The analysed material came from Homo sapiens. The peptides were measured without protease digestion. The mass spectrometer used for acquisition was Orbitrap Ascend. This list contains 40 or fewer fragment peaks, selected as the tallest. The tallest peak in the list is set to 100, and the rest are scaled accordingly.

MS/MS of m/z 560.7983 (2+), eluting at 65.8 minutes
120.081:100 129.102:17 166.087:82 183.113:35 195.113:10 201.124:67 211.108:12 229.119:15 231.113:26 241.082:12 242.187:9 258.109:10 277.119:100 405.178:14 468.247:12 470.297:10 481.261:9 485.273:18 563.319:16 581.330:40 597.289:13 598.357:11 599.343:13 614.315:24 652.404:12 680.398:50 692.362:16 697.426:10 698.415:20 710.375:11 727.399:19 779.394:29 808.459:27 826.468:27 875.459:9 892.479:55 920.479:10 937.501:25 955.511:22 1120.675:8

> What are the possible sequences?
EVIKEVQEF
Est. probability: 99%

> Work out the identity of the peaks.
120.081 F immonium; 166.087 y1; 201.124 a2; 211.108 b2-H2O; 229.119 b2; 242.187 IK internal; 258.109 QE internal; 277.119 y2-H2O; 405.178 y3-H2O; 470.297 b4; 485.273 KEVQ internal; 581.330 b5-H2O; 599.343 b5; 680.398 b6-H2O; 698.415 b6; 779.394 y6; 808.459 b7-H2O; 826.468 b7; 875.459 y7-NH3; 892.479 y7; 937.501 b8-H2O; 955.511 b8

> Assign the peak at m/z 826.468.
The peak at m/z 826.468 is b7: the first 7 residues (EVIKEVQ), charge 1+.

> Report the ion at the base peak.
Assignment for m/z 277.119: y2-H2O, i.e. the last 2 residues (EF), charge 1+ after loss of water.

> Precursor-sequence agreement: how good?
The deviation from the calculated m/z of 560.7979 is +0.8 ppm.

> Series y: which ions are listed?
y1, y6 and y7.